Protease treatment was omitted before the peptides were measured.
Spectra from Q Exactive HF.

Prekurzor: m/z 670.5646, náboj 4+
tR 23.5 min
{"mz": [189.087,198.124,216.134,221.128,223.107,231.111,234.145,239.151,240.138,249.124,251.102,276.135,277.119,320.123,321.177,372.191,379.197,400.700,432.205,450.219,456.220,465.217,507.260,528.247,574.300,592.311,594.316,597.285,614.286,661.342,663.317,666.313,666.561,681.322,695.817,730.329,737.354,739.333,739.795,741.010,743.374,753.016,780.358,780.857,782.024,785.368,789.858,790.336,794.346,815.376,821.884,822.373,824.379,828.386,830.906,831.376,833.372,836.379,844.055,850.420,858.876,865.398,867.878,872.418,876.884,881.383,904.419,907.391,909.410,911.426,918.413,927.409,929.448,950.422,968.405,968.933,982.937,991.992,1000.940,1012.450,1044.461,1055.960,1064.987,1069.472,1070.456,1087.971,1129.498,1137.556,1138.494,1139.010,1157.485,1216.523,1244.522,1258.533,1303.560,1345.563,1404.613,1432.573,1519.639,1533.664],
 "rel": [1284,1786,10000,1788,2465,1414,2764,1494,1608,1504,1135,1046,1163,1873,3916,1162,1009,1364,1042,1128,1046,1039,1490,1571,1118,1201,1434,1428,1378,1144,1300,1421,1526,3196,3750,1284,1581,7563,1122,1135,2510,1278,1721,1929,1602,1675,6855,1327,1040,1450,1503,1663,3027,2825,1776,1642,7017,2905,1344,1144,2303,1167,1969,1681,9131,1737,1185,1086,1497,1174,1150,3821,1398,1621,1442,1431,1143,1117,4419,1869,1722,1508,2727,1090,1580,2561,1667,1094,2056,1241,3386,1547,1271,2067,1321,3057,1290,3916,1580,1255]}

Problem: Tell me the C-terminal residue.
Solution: That is methionine (M).

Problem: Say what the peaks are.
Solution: y4 = 528.247 | y6 = 743.374 | y6^2 = 372.191 | y7 = 872.418 | y16^2 = 950.422 | y17^2 = 1000.940 | y18^2 = 1044.461 | y19^2 = 1087.971 | y20^2 = 1138.494 | b5 = 592.311 | b7 = 780.358 | b15^2 = 830.906 | b16^2 = 904.419 | b17^2 = 968.933 | b18^2 = 1012.450 | b22^3 = 844.055 | y12-H2O^2 = 681.322 | y20-H2O^2 = 1129.498 | b2-H2O = 239.151 | b2-NH3 = 240.138 | b5-H2O = 574.300 | b6-H2O = 661.342 | b8-NH3 = 850.420 | b15-H2O^2 = 821.884 | b15-NH3^2 = 822.373 | parent-NH3^4 = 666.313 | KSY internal = 379.197 | ESKS internal = 432.205 | parent-NH3^4 isotope = 666.561 | y20^2 isotope = 1139.010

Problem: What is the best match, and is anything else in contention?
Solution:
1. KQFTSSTSYNRGDSTFESKSYKM [0.99]

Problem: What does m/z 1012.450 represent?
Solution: The peak at m/z 1012.450 is assigned to b18^2, which represents the first 18 residues (KQFTSSTSYNRGDSTFES), charge 2+.

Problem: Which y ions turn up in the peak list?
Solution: y4, y6, y7, y16, y17, y18, y19 and y20.